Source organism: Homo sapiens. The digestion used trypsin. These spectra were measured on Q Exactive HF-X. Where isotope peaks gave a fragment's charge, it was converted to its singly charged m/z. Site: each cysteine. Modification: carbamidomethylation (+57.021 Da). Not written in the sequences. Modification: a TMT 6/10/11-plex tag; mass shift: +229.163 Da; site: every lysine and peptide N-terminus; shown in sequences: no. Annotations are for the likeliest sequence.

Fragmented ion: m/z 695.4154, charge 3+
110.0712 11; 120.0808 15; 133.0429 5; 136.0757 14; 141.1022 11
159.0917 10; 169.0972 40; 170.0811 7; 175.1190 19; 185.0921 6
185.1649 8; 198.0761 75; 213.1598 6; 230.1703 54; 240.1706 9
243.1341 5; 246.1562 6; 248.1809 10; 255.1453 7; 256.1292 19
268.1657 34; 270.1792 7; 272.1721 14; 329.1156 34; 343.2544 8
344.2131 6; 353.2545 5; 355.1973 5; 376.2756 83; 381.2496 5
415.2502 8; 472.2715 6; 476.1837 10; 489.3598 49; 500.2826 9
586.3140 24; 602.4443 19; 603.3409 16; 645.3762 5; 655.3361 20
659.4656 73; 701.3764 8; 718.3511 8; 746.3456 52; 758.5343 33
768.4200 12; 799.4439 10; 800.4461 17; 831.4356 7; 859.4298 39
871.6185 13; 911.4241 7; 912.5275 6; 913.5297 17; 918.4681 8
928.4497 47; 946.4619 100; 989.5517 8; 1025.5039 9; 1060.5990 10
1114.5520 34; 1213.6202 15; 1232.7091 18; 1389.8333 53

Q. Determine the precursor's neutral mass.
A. That works out to 2083.224 Da: (m/z − 1.00728) × 3.

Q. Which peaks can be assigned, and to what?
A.
ion	m/z
y1	376.28
y2	489.36
y3	602.44
y4	659.47
y5	758.53
y6	871.62
b1	344.21
b2	415.25
b3	472.27
b4	586.31
b5	746.35
b6	859.43
b7	946.46
b9	1114.55
b10	1213.62
b7-H2O	928.45
b8-H2O	1025.50
a5	718.35
a6	831.44
a7	918.47
int PA-CO	141.10
int PA	169.10
int SP	185.09
int VI-CO	185.16
int VI	213.16
int SPA	256.13
int PAV	268.17
int IVG	270.18
int SPAV	355.20
int PAVI	381.25
imm(C(cam))	133.04
intact tag	230.17

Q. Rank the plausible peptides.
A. NAGNCLSPAVIVGLLK
Probability: 99%
Other candidates: none

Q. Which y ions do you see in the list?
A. y1, y2, y3, y4, y5 and y6.

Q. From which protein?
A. D-3-phosphoglycerate dehydrogenase (PHGDH, O43175), residues 365 to 380.

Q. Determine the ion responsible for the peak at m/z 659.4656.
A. Identity of m/z 659.4656: y4 - the last 4 residues (GLLK), charge 1+.

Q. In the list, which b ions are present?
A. b1, b2, b3, b4, b5, b6, b7, b9 and b10.